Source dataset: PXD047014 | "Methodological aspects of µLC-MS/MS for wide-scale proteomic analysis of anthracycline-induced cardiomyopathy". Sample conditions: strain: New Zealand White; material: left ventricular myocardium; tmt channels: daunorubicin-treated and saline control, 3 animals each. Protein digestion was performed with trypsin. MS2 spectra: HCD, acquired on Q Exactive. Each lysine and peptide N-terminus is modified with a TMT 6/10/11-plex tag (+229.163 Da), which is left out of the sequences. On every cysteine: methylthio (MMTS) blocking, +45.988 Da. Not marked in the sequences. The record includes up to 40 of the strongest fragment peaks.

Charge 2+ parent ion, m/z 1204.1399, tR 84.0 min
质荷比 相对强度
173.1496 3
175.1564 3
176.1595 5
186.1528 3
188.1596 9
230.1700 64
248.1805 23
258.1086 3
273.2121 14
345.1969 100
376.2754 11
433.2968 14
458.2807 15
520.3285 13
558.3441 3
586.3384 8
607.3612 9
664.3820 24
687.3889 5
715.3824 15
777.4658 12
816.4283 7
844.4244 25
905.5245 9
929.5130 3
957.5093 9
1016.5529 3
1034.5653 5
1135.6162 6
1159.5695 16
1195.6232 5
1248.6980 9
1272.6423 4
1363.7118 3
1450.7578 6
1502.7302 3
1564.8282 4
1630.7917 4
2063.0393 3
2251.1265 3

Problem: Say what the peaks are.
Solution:
- y1 +K, 376.2754
- y2 +G, 433.2968
- y3 +S, 520.3285
- y4 +S, 607.3612
- y5 +G, 664.3820
- y6 +L, 777.4658
- y7 +Q, 905.5245
- y8 +E, 1034.5653
- y9 +T, 1135.6162
- y10 +L, 1248.6980
- y12 +SD, 1450.7578
- b1 +N[+0.9840], 345.1969
- b2 +L, 458.2807
- b3 +Q, 586.3384
- b4 +E, 715.3824
- b5 +E, 844.4244
- b6 +I, 957.5093
- b8 +SD, 1159.5695
- b9 +L, 1272.6423
- b11 +TE, 1502.7302
- b12 +Q, 1630.7917
- y8-H2O, 1016.5529
- a3, 558.3441
- a4, 687.3889
- a5, 816.4283
- a6, 929.5130
- precursor-NH3++, 1195.6232
- int. QE, 258.1086
- whole tag, 230.1700

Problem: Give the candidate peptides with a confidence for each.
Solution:
1. N[+0.9840]LQEEISDLTEQLGSSGK (99%)

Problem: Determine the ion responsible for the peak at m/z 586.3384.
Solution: The annotation at m/z 586.3384 is b3, which stands for the first 3 residues (NLQ), charge 1+.

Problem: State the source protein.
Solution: Myosin-7 (MYH7, G1TW48), residues 1504 to 1521.

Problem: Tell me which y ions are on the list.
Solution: y1, y2, y3, y4, y5, y6, y7, y8, y9, y10 and y12.